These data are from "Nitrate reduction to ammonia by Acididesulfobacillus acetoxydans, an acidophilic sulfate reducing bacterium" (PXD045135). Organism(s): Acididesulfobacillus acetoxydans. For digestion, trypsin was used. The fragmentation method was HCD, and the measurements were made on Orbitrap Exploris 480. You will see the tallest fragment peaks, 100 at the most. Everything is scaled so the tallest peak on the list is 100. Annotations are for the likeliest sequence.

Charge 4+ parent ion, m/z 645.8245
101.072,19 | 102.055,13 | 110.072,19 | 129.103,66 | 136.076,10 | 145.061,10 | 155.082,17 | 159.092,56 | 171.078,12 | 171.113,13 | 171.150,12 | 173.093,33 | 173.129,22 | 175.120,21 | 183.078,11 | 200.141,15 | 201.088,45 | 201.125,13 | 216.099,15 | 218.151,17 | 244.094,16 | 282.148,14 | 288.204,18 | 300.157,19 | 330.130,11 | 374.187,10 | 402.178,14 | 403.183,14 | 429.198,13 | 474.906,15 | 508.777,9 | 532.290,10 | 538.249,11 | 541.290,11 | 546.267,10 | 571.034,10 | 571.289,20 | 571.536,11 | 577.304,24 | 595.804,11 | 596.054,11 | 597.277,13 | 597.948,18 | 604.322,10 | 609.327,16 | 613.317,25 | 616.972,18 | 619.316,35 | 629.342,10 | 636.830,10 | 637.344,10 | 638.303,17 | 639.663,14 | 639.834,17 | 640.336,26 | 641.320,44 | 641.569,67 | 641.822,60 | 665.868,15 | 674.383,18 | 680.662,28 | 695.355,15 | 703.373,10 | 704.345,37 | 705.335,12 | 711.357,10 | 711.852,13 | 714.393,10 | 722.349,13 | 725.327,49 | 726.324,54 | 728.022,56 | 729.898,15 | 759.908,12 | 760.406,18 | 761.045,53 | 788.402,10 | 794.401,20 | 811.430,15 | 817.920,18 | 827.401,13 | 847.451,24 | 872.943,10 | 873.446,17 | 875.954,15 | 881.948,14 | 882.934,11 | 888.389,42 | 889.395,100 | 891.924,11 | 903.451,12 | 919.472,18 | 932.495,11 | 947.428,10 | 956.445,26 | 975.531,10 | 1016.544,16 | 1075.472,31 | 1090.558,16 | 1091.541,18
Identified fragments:
- 102.055: a_1
- 110.072: immonium H
- 173.093: a_2
- 175.120: y_1
- 183.078: b_2-H2O
- 201.088: b_2
- 282.148: b_3-H2O
- 288.204: y_2
- 300.157: b_3
- 508.777: y_8^2+
- 571.034: y_19^4+
- 571.289: b_11-H2O^2+
- 577.304: y_9^2+
- 595.804: y_20^4+
- 596.054: y_20^4+ 13C
- 641.320: precursor-H2O^4+
- 641.569: precursor-NH3^4+
- 641.822: precursor-NH3^4+ 13C
- 674.383: y_5
- 680.662: y_16^3+
- 704.345: y_17^3+
- 705.335: b_13-H2O^2+
- 711.357: y_11^2+
- 728.022: y_18^3+
- 761.045: y_19^3+
- 827.401: y_13^2+
- 891.924: y_14^2+
- 947.428: y_15-H2O^2+
- 956.445: y_15^2+
- 1016.544: y_8
- 1091.541: y_18^2+
Peptide candidates:
  EAVVAAKEETMHMHNEVEKEIR	0.99
Mods: none | Calculated monoisotopic mass: 2579.2472 Da | Mass error: +8.4 ppm
Likely also present: SGAWYSYNGER (2+), giving b_2 145.061, b_3 216.099, b_4 402.178, y_6 725.327, y_7 888.389